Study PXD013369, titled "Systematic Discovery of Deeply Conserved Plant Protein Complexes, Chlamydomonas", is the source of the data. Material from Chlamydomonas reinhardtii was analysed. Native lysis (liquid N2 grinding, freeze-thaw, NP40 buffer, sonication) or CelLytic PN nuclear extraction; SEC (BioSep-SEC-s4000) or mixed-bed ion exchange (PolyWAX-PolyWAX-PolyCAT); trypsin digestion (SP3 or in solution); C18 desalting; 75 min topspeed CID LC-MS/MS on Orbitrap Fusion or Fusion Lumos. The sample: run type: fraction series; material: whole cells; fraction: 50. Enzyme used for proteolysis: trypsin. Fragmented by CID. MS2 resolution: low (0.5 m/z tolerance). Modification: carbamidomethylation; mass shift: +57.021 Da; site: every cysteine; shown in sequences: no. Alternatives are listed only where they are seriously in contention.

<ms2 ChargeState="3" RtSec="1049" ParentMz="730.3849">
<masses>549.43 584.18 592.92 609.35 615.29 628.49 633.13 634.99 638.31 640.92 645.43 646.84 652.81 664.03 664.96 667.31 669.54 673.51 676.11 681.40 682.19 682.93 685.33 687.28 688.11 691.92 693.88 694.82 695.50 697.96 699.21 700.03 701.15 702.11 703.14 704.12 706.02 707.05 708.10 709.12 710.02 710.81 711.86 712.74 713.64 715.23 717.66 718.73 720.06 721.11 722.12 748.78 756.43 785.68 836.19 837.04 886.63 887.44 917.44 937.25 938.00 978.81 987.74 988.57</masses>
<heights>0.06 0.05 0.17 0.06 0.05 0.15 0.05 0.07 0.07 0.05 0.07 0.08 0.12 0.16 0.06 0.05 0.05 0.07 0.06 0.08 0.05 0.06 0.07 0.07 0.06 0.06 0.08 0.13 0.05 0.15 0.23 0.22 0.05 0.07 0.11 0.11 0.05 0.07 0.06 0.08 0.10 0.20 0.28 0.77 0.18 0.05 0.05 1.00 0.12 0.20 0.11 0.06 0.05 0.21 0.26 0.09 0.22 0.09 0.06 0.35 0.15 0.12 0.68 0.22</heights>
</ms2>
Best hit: SQTTTTTAAAASPATATKPAAAAK 90%
Monoisotopic mass: 2188.1335 Da
Precursor error: -0.3 ppm
Bond coverage: 9 of 23
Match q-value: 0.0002
Source protein: Uncharacterized protein (CHLRE_24g755747v5, A0A2K3CN41)
Species: Chlamydomonas reinhardtii
Neutral mass: 2188.133 Da
Fragment assignments: y13++ = 592.92 | y14++ = 628.49 | y15++ = 664.03 | y18++ = 785.68 | y19++ = 836.19 | y20++ = 886.63 | y21++ = 937.25 | y22++ = 987.74 | b15++ = 681.40